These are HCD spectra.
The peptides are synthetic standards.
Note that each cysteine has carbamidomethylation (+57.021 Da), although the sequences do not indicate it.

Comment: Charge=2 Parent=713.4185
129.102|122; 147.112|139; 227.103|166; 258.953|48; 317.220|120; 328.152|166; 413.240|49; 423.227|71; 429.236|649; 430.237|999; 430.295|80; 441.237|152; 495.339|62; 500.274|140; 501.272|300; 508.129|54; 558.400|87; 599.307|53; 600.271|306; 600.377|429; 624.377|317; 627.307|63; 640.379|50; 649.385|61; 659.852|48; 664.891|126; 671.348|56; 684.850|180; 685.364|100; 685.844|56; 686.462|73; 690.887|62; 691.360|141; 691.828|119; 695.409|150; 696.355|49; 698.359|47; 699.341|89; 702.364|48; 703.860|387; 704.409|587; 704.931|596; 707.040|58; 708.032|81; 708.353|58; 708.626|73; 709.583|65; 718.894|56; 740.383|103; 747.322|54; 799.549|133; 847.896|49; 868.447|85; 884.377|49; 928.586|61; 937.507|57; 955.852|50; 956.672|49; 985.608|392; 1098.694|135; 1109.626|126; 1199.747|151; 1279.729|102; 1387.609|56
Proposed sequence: PETLGELQKLGIK (confidence 99%)
Mods: none; Chemical formula: C64H112N16O20; Calculated monoisotopic mass: 1424.8239 Da; Precursor error: -1.0 ppm; Explained intensity: 39%; Bonds covered: 10 of 12; Neutral mass: 1424.822 Da
Fragment annotation: prec-H2O 2+ = 704.409; y11 2+ = 600.377; y9 = 985.608; b2 = 227.103; b3 = 328.152; b4 = 441.237; y11 = 1199.747; y1 = 147.112; y10 = 1098.694; y7 = 799.549; y12 2+ = 664.891; b10 = 1109.626; y1-H2O = 129.102; y3 = 317.220; b7 = 740.383; b12 = 1279.729; y5 = 558.400; b8 = 868.447; y6 = 686.462; b4-H2O = 423.227; b6 = 627.307; y8 = 928.586; a6 = 599.307; b12 2+ = 640.379; a4 = 413.240